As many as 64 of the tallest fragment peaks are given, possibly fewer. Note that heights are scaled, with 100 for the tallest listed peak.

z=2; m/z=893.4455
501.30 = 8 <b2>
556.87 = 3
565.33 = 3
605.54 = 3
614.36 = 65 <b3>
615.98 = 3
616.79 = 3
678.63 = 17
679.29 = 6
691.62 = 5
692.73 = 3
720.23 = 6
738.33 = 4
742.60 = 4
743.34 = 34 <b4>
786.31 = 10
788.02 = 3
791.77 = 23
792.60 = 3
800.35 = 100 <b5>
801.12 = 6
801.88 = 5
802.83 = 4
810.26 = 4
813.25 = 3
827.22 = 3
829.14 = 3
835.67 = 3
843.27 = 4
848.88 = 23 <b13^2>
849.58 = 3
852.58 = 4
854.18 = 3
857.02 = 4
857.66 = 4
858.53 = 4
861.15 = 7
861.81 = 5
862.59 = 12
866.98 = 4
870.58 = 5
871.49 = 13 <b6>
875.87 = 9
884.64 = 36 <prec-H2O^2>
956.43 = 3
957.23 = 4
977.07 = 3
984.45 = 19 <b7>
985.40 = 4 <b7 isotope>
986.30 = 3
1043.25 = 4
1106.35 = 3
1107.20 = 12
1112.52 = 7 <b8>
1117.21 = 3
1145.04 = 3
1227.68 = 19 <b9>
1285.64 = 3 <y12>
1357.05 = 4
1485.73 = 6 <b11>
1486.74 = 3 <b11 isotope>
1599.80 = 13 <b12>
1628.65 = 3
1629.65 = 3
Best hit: [+229.1629]-RDIEGAIQDEENPA
Chance of being right: 99%
Competing matches: n/a
Modified residues: a TMT 6/10/11-plex tag on the N-terminus
Chemical formula: C71[13C]4H121N20[15N]O29
Mass error: +1.2 ppm
Share of listed intensity explained: 59%
Cleavages seen: 11 of 13
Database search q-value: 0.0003
Precursor neutral mass: 1784.876 Da
Residues the ladder does not order: R1-D2

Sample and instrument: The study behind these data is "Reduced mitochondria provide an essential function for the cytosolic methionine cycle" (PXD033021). Species of origin: Paratrimastix pyriformis. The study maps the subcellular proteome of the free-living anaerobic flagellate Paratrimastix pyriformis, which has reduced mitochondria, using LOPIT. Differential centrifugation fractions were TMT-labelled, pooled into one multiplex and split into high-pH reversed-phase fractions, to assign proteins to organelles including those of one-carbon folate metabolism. Sample conditions: material: cells; tmt channels: differential centrifugation subcellular fractions (LOPIT). Digestion was done with trypsin. Run on Orbitrap Fusion, fragmented with CID. Fragment masses are of low resolution, good to about 0.5 m/z.